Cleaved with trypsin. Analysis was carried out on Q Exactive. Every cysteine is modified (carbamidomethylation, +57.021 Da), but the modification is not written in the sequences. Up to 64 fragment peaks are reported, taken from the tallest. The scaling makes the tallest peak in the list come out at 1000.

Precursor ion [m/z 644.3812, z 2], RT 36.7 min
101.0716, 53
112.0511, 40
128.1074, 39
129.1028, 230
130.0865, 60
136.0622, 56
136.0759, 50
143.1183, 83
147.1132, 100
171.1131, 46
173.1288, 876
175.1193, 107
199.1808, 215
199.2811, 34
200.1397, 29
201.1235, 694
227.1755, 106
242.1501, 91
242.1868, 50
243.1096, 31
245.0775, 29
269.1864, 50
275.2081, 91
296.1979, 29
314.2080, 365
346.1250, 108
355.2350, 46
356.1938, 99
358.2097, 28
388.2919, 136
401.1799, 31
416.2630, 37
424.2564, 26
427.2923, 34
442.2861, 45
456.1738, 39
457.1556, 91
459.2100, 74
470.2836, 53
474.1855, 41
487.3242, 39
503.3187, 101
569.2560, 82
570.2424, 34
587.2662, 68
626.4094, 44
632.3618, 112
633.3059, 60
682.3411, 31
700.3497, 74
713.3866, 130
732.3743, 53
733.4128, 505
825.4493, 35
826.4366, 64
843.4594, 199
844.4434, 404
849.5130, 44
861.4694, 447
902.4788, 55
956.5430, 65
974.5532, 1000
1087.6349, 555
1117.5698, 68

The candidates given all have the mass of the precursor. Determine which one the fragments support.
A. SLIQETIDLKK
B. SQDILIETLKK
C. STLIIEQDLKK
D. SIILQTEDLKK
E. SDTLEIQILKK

D, namely SIILQTEDLKK. Matched fragment ions of the b and y series: 8 for A, 3 for B, 4 for C, 12 for D and 3 for E.

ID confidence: 99%
Explained peaks: y8 974.55 | a2 173.13 | b2 201.12 | y9 1087.63 | y6 733.41 | y7 861.47 | y7-NH3 844.44 | b3 314.21 | y1-H2O 129.10 | int(II-CO) 199.18 | y7-H2O 843.46 | y3 388.29 | y5 632.36 | int(TED) 346.13 | int(II) 227.18 | y4 503.32 | y1 147.11 | y2 275.21 | int(LQ) 242.15 | int(TEDL) 459.21 | y8-H2O 956.54 | y1-NH3 130.09 | imm. Q 101.07 | int(LK) 242.19 | int(ILQ) 355.24 | int(QTED) 474.19 | b4 427.29 | b3-H2O 296.20 | int(ED) 245.08